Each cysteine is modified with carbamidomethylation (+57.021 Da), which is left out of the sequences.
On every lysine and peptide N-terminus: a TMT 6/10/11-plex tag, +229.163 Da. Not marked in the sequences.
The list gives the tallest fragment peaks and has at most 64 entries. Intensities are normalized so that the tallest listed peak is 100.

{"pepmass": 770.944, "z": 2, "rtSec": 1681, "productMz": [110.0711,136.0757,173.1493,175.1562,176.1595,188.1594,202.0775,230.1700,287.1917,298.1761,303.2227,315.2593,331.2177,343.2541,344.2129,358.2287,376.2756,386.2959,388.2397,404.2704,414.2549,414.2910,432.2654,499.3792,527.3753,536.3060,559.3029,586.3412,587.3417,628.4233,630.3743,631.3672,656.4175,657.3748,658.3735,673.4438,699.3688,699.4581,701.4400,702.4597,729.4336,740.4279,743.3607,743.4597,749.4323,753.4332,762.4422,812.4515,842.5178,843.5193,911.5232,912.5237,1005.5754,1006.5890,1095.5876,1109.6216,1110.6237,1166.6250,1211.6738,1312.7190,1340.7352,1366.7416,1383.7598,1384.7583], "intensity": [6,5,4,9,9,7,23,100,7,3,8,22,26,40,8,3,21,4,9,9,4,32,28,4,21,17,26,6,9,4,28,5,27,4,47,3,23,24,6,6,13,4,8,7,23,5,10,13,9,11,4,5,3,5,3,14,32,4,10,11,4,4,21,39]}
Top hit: TTPTVIYCK [99%]
Mods: only the fixed ones
Elemental formula: C64[13C]8H119N13[15N]2O19S
Theoretical neutral mass: 1539.8736 Da
Bond coverage: 7 of 8
Precursor neutral mass: 1539.873 Da
Termini: one end was not made by the enzyme
Residues the ladder does not order: P3-T4
Peak identities: {"y1+": 376.2756, "y2+": 536.3060, "y3+": 699.3688, "y4+": 812.4515, "y5+": 911.5232, "y7+": 1109.6216, "b1+": 331.2177, "b2+": 432.2654, "b5+": 729.4336, "b6+": 842.5178, "b7+": 1005.5754, "b2-H2O+": 414.2549, "a1+": 303.2227, "a2+": 404.2704, "a5+": 701.4400, "int PTV": 298.1761, "imm(Y)": 136.0757, "tag ion": 230.1700, "y5+ 13C": 912.5237}

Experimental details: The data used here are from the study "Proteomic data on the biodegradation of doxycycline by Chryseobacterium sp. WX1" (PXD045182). Origin (species): Chryseobacterium sp. P567. Sample conditions: strain: WX1; material: cells; time: 24 h; medium: doxycycline degradation medium. For digestion, trypsin was used. The measurements used Orbitrap Exploris 480 as the mass spectrometer and HCD for fragmentation.